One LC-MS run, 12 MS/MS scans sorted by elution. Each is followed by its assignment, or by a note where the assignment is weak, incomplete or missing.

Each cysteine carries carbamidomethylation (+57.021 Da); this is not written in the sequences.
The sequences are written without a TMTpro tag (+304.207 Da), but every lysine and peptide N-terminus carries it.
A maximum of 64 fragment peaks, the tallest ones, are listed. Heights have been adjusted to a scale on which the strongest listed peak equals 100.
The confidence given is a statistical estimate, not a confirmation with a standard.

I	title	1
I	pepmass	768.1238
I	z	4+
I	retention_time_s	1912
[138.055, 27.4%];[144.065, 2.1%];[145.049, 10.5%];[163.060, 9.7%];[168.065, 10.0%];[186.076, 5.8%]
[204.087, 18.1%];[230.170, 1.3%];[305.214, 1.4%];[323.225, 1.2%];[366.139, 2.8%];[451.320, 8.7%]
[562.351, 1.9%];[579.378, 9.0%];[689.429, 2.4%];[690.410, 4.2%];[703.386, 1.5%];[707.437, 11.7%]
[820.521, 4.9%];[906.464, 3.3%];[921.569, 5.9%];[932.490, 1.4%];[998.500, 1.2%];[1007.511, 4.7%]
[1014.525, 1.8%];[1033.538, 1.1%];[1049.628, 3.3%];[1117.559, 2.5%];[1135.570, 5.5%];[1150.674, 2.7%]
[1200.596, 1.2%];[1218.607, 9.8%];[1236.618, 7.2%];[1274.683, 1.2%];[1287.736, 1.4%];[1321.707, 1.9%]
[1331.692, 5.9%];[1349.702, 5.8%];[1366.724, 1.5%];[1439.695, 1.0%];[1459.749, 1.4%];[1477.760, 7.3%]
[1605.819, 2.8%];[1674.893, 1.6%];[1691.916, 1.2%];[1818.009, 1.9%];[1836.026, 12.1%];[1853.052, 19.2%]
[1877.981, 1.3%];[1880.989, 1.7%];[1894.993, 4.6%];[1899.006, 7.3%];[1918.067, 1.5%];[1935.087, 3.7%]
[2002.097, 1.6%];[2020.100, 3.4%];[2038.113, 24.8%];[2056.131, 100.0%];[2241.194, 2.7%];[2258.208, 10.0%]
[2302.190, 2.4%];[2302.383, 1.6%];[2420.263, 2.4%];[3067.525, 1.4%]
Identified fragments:
- y1 +K, 451.320
- y2 +Q, 579.378
- y3 +Q, 707.437
- y4 +I, 820.521
- y5 +T, 921.569
- y6 +Q, 1049.628
- y7 +T, 1150.674
- y8 +H, 1287.736
- b3 +FNH, 703.386
- b5 +TQ, 932.490
- b6 +T, 1033.538
- b8 +IQ, 1274.683
- y2-17, 562.351
- y3-18, 689.429
- y3-17, 690.410
- oxonium HexNAc fragment, 138.055
- oxonium HexNAc fragment, 144.065
- oxonium HexNAc-2H2O, 168.065
- oxonium HexNAc-H2O, 186.076
- oxonium HexNAc, 204.087
- oxonium HexHexNAc, 366.139
- Y0, 1853.052
- Y1, 2056.131
- tag ion, 305.214
Best match: FN[Glycan:HexNAc2Hex5]HTQTIQQK (confidence 90%)
Elemental formula: C116[13C]14H211N21[15N]4O58
Matched intensity: 59%
Backbone bonds with an ion: 8 of 9
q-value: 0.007

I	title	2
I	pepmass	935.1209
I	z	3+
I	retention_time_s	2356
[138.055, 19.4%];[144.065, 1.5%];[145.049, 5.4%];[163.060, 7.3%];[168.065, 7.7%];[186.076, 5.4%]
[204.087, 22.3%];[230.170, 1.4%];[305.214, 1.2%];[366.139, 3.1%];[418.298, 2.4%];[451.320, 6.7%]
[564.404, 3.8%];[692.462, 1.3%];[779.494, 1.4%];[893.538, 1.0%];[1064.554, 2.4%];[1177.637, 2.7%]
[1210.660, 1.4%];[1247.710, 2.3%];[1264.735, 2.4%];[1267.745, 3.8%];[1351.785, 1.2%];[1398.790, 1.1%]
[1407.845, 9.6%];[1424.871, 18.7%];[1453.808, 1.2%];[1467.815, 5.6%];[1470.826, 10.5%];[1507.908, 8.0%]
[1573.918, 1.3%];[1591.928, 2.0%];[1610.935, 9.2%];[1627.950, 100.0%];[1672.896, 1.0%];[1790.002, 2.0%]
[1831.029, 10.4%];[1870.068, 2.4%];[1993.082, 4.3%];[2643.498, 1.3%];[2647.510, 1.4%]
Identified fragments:
- y1 +K, 451.320
- y2 +I, 564.404
- y3 +Q, 692.462
- y4 +S, 779.494
- y5 +N, 893.538
- b1 +L, 418.298
- oxonium HexNAc fragment, 138.055
- oxonium HexNAc fragment, 144.065
- oxonium HexNAc-2H2O, 168.065
- oxonium HexNAc-H2O, 186.076
- oxonium HexNAc, 204.087
- oxonium HexHexNAc, 366.139
- Y0, 1424.871
- Y1, 1627.950
- Y2, 1831.029
- Y3, 1993.082
- tag ion, 305.214
Best match: LN[Glycan:HexNAc2Hex6]NSQIK (confidence 90%)
Elemental formula: C102[13C]14H197N15[15N]4O58
Matched intensity: 71%
Backbone bonds with an ion: 6 of 6
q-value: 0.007

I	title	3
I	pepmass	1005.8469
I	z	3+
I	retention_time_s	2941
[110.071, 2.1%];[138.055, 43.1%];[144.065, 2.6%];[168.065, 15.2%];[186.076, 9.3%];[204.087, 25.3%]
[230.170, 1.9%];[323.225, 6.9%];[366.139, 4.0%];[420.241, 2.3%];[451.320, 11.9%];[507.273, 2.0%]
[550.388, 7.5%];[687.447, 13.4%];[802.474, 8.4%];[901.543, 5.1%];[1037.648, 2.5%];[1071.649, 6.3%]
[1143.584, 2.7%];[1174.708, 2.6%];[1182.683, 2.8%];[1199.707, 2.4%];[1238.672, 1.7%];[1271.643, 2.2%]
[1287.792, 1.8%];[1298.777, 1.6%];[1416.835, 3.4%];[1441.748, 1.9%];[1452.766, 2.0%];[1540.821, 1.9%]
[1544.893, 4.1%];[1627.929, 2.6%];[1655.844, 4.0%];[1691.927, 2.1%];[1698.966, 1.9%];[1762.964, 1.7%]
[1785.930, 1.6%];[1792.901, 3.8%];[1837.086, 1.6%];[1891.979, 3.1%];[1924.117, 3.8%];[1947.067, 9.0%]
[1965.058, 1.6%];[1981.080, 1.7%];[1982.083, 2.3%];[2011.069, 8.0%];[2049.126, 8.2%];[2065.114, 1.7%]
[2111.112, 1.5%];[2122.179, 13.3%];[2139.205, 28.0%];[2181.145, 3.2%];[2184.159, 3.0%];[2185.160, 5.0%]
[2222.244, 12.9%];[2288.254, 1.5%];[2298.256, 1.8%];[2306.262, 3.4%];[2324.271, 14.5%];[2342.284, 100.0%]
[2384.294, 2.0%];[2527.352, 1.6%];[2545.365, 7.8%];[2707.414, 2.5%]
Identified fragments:
- y1 +K, 451.320
- y2 +V, 550.388
- y3 +H, 687.447
- y4 +D, 802.474
- y5 +V, 901.543
- y7 +GL, 1071.649
- y8 +Q, 1199.707
- y9 +V, 1298.777
- b9, 1238.672
- b11 +VD, 1452.766
- y8-17, 1182.683
- oxonium HexNAc fragment, 138.055
- oxonium HexNAc fragment, 144.065
- oxonium HexNAc-2H2O, 168.065
- oxonium HexNAc-H2O, 186.076
- oxonium HexNAc, 204.087
- oxonium HexHexNAc, 366.139
- Y0, 2139.205
- Y1, 2342.284
- Y2, 2545.365
- Y3, 2707.414
- imm. H, 110.071
Best match: TN[Glycan:HexNAc2Hex2Fuc1]SSFVQGLVDHVK (confidence 90%)
Elemental formula: C117[13C]14H213N23[15N]4O52
Matched intensity: 66%
Backbone bonds with an ion: 8 of 13
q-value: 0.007

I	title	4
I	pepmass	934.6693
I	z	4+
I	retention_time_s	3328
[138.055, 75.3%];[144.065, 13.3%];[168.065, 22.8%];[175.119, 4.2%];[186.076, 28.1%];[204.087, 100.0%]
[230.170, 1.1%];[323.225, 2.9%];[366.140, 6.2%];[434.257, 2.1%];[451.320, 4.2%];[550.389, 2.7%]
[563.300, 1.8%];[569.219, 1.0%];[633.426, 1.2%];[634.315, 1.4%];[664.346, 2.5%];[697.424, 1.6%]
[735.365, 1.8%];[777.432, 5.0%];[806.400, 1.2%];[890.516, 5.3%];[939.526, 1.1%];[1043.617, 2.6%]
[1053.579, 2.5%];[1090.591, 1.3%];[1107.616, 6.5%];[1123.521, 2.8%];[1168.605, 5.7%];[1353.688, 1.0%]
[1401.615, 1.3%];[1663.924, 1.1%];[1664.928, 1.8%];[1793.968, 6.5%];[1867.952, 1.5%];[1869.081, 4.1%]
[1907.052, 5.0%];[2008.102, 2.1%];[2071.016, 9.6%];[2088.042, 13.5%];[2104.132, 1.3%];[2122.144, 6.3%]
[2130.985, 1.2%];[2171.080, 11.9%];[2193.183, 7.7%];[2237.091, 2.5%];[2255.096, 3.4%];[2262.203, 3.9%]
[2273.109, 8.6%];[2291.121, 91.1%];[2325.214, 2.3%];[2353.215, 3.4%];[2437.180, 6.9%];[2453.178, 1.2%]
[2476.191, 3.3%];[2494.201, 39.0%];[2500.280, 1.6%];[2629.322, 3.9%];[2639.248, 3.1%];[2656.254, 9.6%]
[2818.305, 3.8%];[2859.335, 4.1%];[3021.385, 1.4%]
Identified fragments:
- y1 +R, 175.119
- y6, 634.315
- y7 +T, 735.365
- y8 +A, 806.400
- b1 +E, 434.257
- b2 +E, 563.300
- b3 +T, 664.346
- b4 +L, 777.432
- b5 +L, 890.516
- b6 +Y, 1053.579
- b7 +D, 1168.605
- b9 +NA, 1353.688
- oxonium HexNAc fragment, 138.055
- oxonium HexNAc fragment, 144.065
- oxonium HexNAc-2H2O, 168.065
- oxonium HexNAc-H2O, 186.076
- oxonium HexNAc, 204.087
- oxonium HexHexNAc, 366.140
- Y0, 2088.042
- Y1, 2291.121
- Y1+Fuc, 2437.180
- Y2, 2494.201
- Y3, 2656.254
- Y4, 2818.305
Best match: EETLLYDN[Glycan:HexNAc5Hex3Fuc1]ATSSVADR (confidence 90%)
Elemental formula: C146[13C]7H248N26[15N]2O78
Matched intensity: 77%
Backbone bonds with an ion: 11 of 15
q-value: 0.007

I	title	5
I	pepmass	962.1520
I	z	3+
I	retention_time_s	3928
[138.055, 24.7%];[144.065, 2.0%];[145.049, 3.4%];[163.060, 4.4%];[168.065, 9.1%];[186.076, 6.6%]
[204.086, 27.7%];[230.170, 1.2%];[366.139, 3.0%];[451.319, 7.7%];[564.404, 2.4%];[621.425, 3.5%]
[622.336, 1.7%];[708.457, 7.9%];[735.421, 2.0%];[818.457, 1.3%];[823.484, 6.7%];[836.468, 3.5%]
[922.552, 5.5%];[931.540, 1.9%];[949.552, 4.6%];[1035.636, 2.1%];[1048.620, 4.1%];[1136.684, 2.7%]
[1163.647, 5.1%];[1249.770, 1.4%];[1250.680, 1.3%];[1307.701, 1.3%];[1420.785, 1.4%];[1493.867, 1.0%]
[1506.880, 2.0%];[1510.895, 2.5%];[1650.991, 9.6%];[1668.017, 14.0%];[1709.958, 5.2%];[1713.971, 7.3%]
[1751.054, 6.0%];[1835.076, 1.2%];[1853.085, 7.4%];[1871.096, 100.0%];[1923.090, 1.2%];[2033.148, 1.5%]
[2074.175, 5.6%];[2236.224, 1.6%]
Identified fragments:
- y1 +K, 451.319
- y2 +L, 564.404
- y3 +G, 621.425
- y4 +S, 708.457
- y5 +D, 823.484
- y6 +V, 922.552
- y7 +I, 1035.636
- y8 +T, 1136.684
- y9 +L, 1249.770
- oxonium HexNAc fragment, 138.055
- oxonium HexNAc fragment, 144.065
- oxonium HexNAc-2H2O, 168.065
- oxonium HexNAc-H2O, 186.076
- oxonium HexNAc, 204.086
- oxonium HexHexNAc, 366.139
- Y0, 1668.017
- Y1, 1871.096
- Y2, 2074.175
- Y3, 2236.224
Best match: N[Glycan:HexNAc2Hex5]LTIVDSGLK (confidence 90%)
Elemental formula: C108[13C]14H208N16[15N]4O57
Matched intensity: 74%
Backbone bonds with an ion: 9 of 9
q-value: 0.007

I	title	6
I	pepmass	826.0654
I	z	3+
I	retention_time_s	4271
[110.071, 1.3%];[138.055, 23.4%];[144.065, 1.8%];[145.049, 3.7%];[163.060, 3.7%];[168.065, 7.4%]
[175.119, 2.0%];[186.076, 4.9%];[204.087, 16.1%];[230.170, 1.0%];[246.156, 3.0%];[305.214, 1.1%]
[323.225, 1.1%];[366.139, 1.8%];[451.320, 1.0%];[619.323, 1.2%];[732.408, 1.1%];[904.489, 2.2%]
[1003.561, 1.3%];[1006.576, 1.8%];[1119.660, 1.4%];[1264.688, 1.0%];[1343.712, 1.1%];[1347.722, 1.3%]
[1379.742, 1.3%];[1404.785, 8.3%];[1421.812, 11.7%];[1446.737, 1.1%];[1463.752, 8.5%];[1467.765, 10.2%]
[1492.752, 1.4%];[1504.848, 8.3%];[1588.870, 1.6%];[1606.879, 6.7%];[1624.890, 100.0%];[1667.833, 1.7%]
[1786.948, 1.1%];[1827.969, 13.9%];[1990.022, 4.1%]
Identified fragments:
- y1 +R, 175.119
- y2 +A, 246.156
- y5 +LME, 619.323
- y6 +L, 732.408
- y8 +TA, 904.489
- y9 +V, 1003.561
- oxonium HexNAc fragment, 138.055
- oxonium HexNAc fragment, 144.065
- oxonium HexNAc-2H2O, 168.065
- oxonium HexNAc-H2O, 186.076
- oxonium HexNAc, 204.087
- oxonium HexHexNAc, 366.139
- Y0, 1421.812
- Y1, 1624.890
- Y2, 1827.969
- Y3, 1990.022
- tag ion, 305.214
Best match: N[Glycan:HexNAc2Hex4]VTALLMEAR (confidence 90%)
Elemental formula: C95[13C]7H175N17[15N]2O48S
Matched intensity: 74%
Backbone bonds with an ion: 6 of 9
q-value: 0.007

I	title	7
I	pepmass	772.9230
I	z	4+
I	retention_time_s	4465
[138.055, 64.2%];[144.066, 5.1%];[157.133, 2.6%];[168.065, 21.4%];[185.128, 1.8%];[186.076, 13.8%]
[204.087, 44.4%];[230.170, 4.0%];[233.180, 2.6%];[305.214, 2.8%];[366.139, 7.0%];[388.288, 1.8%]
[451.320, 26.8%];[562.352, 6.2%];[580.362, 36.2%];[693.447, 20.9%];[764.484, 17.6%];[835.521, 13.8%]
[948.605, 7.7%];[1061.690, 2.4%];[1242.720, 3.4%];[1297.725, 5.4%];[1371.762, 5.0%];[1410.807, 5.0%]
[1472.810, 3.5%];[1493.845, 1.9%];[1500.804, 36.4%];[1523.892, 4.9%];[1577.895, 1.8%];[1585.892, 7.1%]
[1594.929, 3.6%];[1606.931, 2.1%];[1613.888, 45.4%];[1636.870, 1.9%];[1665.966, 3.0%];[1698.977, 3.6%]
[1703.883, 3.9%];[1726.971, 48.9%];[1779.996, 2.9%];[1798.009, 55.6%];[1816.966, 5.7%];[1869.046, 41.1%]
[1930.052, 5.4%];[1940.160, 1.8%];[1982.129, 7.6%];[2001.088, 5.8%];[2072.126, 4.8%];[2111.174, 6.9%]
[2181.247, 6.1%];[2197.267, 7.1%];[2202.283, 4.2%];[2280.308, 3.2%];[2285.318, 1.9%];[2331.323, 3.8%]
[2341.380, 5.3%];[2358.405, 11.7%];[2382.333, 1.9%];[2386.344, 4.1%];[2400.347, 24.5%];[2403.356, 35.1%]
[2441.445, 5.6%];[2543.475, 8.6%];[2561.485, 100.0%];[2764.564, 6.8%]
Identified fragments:
- y1 +K, 451.320
- y2 +E, 580.362
- y3 +L, 693.447
- y4 +A, 764.484
- y5 +A, 835.521
- y6 +L, 948.605
- y7 +I, 1061.690
- y12, 1940.160
- b6, 1297.725
- b7 +I, 1410.807
- b8 +L, 1523.892
- b9 +A, 1594.929
- b10 +A, 1665.966
- y2-18, 562.352
- b9-17, 1577.895
- oxonium HexNAc fragment, 138.055
- oxonium HexNAc fragment, 144.066
- oxonium HexNAc-2H2O, 168.065
- oxonium HexNAc-H2O, 186.076
- oxonium HexNAc, 204.087
- oxonium HexHexNAc, 366.139
- Y0, 2358.405
- Y1, 2561.485
- Y2, 2764.564
- int(LA-28), 157.133
- int(LA), 185.128
- tag ion, 305.214
Best match: N[Glycan:HexNAc2Hex2]STKEEILAALEK (confidence 90%)
Elemental formula: C114[13C]21H229N21[15N]6O52
Matched intensity: 51%
Backbone bonds with an ion: 8 of 12
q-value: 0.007

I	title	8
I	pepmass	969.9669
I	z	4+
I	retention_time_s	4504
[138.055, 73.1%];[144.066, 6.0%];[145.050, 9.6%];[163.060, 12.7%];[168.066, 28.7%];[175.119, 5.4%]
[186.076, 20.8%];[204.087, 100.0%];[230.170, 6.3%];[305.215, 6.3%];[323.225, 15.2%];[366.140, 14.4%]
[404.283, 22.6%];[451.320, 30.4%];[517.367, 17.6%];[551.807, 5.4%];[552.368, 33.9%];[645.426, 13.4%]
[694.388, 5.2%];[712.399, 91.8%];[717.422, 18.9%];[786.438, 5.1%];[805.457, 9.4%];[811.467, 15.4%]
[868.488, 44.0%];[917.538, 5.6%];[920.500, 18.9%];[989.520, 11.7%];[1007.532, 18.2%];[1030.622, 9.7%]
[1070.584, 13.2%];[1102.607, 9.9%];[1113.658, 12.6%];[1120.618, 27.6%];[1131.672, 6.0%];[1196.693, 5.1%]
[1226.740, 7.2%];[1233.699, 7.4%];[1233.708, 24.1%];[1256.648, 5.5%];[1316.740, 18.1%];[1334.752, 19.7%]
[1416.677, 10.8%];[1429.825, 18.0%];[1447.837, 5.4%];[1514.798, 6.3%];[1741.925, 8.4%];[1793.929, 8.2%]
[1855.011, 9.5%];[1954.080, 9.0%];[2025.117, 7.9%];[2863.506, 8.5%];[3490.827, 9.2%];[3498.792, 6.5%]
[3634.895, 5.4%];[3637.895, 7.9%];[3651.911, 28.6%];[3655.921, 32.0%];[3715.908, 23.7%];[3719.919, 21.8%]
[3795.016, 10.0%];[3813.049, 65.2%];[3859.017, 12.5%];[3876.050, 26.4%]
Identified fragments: none made
Best match: none found

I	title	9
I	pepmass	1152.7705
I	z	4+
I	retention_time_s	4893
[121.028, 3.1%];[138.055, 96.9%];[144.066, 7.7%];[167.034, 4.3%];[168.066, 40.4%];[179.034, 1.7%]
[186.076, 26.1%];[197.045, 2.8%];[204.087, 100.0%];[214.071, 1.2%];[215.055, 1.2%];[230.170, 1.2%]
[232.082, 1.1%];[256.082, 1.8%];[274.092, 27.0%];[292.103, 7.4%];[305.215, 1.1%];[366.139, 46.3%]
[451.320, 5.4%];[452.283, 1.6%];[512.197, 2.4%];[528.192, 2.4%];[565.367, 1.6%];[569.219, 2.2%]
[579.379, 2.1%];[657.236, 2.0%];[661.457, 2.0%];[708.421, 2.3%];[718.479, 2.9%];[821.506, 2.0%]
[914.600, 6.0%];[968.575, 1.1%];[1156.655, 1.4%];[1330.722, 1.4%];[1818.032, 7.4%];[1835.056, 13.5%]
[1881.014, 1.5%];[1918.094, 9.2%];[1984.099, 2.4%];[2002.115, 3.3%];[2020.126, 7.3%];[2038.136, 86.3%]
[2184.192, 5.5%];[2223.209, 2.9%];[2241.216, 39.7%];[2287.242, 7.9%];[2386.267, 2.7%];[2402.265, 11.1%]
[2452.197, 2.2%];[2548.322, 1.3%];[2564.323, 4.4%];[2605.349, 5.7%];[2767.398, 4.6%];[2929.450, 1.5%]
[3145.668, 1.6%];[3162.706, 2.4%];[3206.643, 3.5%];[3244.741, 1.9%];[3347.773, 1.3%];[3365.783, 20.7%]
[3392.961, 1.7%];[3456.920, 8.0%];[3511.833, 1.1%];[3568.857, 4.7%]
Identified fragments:
- y1 +K, 451.320
- y2 +Q, 579.379
- y3 +E, 708.421
- y4 +L, 821.506
- y5 +F, 968.575
- y7 +ST, 1156.655
- b1 +F, 452.283
- b2 +I, 565.367
- oxonium HexNAc fragment, 138.055
- oxonium HexNAc fragment, 144.066
- oxonium HexNAc-2H2O, 168.066
- oxonium HexNAc-H2O, 186.076
- oxonium HexNAc, 204.087
- oxonium NeuAc-H2O, 274.092
- oxonium NeuAc, 292.103
- oxonium HexHexNAc, 366.139
- oxonium Hex2HexNAc, 528.192
- oxonium HexHexNAcNeuAc, 657.236
- Y0, 1835.056
- Y1, 2038.136
- Y2, 2241.216
- tag ion, 305.215
Best match: FINSTFLEQK plus an N-glycan near 2773 Da; its composition is open (confidence 90%)

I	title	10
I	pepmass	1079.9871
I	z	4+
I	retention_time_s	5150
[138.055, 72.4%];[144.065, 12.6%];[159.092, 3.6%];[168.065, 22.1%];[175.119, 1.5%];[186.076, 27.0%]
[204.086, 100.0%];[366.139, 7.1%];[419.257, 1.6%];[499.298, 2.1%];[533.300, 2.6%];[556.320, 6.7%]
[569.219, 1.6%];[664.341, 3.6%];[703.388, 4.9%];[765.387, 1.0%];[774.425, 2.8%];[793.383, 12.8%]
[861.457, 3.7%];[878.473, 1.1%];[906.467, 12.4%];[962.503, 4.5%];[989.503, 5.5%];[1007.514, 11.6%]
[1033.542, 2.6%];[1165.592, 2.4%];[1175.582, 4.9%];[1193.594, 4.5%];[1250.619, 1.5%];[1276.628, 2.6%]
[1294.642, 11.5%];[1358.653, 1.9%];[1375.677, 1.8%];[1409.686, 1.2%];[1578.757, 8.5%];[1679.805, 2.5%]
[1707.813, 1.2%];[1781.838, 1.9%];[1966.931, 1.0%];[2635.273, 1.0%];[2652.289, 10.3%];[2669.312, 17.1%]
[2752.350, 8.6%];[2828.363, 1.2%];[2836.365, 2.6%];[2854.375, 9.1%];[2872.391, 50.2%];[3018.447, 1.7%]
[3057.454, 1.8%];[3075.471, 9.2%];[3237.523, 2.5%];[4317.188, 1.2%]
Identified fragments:
- y1 +R, 175.119
- y4 +PNL, 499.298
- y5 +G, 556.320
- y6 +F, 703.388
- y7 +A, 774.425
- y8 +S, 861.457
- y9 +T, 962.503
- y10 +A, 1033.542
- y13 +PMN, 1375.677
- b1 +N, 419.257
- b2 +N, 533.300
- b3 +M, 664.341
- b4 +E, 793.383
- b5 +I, 906.467
- b6 +T, 1007.514
- b7 +W, 1193.594
- b8 +T, 1294.642
- b12, 1707.813
- b15 +TSA, 1966.931
- y13-17, 1358.653
- b6-18, 989.503
- b7-18, 1175.582
- b8-18, 1276.628
- a4, 765.387
- a5, 878.473
- a7, 1165.592
- oxonium HexNAc fragment, 138.055
- oxonium HexNAc fragment, 144.065
- oxonium HexNAc-2H2O, 168.065
- oxonium HexNAc-H2O, 186.076
- oxonium HexNAc, 204.086
- oxonium HexHexNAc, 366.139
- Y0, 2669.312
- Y1, 2872.391
- Y1+Fuc, 3018.447
- Y2, 3075.471
- Y3, 3237.523
- imm. W, 159.092
Best match: NNMEITWTPMN[Glycan:HexNAc5Hex3Fuc1]ATSAFGPNLR (confidence 90%)
Elemental formula: C174[13C]7H287N35[15N]2O79S2
Matched intensity: 89%
Backbone bonds with an ion: 16 of 20
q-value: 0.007

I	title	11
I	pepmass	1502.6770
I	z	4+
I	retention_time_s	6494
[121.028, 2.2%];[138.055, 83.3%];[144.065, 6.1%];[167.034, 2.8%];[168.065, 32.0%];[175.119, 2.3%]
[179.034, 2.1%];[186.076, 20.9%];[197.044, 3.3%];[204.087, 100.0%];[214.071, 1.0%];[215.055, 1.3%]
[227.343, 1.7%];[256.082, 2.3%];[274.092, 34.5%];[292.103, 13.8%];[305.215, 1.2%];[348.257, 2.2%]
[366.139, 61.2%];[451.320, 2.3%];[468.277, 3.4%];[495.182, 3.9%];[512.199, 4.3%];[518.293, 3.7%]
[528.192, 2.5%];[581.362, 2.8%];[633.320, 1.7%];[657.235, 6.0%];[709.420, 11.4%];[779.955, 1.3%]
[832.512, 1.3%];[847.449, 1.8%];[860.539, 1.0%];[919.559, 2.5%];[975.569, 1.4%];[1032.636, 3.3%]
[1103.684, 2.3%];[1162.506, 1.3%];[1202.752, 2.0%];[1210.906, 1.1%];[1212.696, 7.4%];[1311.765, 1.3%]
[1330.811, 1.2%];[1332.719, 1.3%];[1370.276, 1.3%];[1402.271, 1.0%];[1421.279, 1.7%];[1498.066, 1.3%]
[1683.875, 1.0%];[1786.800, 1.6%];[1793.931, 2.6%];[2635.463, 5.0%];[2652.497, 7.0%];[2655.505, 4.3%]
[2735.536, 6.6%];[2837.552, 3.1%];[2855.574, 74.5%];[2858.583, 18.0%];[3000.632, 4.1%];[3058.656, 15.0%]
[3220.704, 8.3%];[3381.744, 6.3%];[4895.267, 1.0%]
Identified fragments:
- y1 +R, 175.119
- y4 +TEI, 518.293
- y5 +D, 633.320
- y7 +TL, 847.449
- b1 +Y, 468.277
- b2 +L, 581.362
- b3 +Q, 709.420
- b5 +PL, 919.559
- b6 +L, 1032.636
- b7 +A, 1103.684
- b8 +V, 1202.752
- b9 +Q, 1330.811
- oxonium HexNAc fragment, 138.055
- oxonium HexNAc fragment, 144.065
- oxonium HexNAc-2H2O, 168.065
- oxonium HexNAc-H2O, 186.076
- oxonium HexNAc, 204.087
- oxonium NeuAc-H2O, 274.092
- oxonium NeuAc, 292.103
- oxonium HexHexNAc, 366.139
- oxonium Hex2HexNAc, 528.192
- oxonium HexHexNAcNeuAc, 657.235
- Y0, 2652.497
- Y1, 2855.574
- Y2, 3058.656
- Y3, 3220.704
- tag ion, 305.215
Best match: YLQPLLAVQFTNLTLDTEIR with an N-glycan of about 3355 Da, composition not settled (confidence 90%)

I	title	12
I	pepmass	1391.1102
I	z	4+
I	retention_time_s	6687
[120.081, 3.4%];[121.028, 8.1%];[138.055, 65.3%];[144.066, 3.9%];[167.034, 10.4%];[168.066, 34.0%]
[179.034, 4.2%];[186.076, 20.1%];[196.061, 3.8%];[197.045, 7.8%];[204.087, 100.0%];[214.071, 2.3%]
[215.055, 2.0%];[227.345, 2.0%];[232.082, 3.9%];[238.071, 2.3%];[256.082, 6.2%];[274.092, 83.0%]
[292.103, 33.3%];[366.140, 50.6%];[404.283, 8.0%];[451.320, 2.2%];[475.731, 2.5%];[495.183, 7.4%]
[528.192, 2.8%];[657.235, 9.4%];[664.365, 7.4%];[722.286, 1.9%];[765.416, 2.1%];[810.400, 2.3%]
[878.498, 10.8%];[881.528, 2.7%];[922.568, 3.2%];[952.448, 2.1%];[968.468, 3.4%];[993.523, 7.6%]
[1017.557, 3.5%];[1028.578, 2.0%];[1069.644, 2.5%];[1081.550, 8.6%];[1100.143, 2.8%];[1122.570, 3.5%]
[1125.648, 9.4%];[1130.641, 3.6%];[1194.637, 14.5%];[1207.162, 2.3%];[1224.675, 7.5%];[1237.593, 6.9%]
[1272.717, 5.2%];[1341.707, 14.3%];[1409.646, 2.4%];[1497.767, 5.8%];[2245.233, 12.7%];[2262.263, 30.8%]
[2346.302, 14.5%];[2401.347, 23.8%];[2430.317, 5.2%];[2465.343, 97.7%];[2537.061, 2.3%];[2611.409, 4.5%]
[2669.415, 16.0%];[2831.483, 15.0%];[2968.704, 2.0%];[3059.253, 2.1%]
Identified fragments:
- y1 +K, 451.320
- y5, 922.568
- y6 +F, 1069.644
- b4, 810.400
- b6 +SA, 968.468
- b7 +L, 1081.550
- b8 +I, 1194.637
- b9 +F, 1341.707
- b7-64, 1017.557
- b8-64, 1130.641
- oxonium HexNAc fragment, 138.055
- oxonium HexNAc fragment, 144.066
- oxonium HexNAc-2H2O, 168.066
- oxonium HexNAc-H2O, 186.076
- oxonium HexNAc, 204.087
- oxonium NeuAc-H2O, 274.092
- oxonium NeuAc, 292.103
- oxonium HexHexNAc, 366.140
- oxonium Hex2HexNAc, 528.192
- oxonium HexHexNAcNeuAc, 657.235
- Y2, 2669.415
- Y3, 2831.483
- imm. F, 120.081
Best match: M[Oxidation]TQESALIFPFLNK plus an N-glycan near 3298 Da; its composition is open (confidence 90%)

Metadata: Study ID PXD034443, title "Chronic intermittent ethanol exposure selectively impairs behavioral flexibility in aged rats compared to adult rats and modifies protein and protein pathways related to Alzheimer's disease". The sample under study is from Rattus norvegicus. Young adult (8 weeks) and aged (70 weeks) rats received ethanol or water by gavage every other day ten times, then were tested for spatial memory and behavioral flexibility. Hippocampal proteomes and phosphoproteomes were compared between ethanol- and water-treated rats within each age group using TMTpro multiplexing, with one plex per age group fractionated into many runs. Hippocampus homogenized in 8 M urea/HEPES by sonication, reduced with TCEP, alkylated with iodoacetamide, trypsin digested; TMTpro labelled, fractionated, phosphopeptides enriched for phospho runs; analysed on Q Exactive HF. Sample details: material: hippocampus; time: aged (70 weeks old at start); tmt mix: ethanol gavage and water gavage rats; fraction: 6. Digestion: trypsin. Measured on Q Exactive HF.